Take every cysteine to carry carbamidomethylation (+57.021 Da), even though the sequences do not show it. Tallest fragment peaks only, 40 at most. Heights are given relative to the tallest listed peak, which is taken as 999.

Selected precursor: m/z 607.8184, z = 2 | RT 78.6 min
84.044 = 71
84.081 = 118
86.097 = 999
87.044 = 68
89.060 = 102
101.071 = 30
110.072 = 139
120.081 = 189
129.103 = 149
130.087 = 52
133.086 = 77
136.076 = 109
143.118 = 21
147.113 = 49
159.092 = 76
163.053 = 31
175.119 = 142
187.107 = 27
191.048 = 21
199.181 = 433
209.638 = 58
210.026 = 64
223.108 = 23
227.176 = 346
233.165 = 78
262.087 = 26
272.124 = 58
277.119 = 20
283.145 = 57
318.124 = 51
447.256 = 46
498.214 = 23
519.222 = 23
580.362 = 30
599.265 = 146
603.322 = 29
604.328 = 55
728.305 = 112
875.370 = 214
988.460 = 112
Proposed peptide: LLIFETYCR (prob. 0.99)
Mods: only the fixed ones
Molecular formula: C56H87N13O15S
Calculated monoisotopic mass: 1213.6165 Da
Precursor error: +4.7 ppm
Share of listed intensity explained: 66%
Protein's organism: Toxoplasma gondii
Observed mass: 1213.622 Da
Peak annotations: 175.119: y1, 498.214: y3, 599.265: y4, 728.305: y5, 875.370: y6, 988.460: y7, 227.176: b2, 318.124: y2-NH3, 199.181: a2, 277.119: internal-FE, 84.044: imm E-H2O, 86.097: imm L/I, 120.081: imm F, 136.076: imm Y

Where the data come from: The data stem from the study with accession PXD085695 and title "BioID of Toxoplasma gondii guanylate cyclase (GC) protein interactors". This sample is of Toxoplasma gondii RH origin. enzyme=trypsin. Spectrometer: Q Exactive.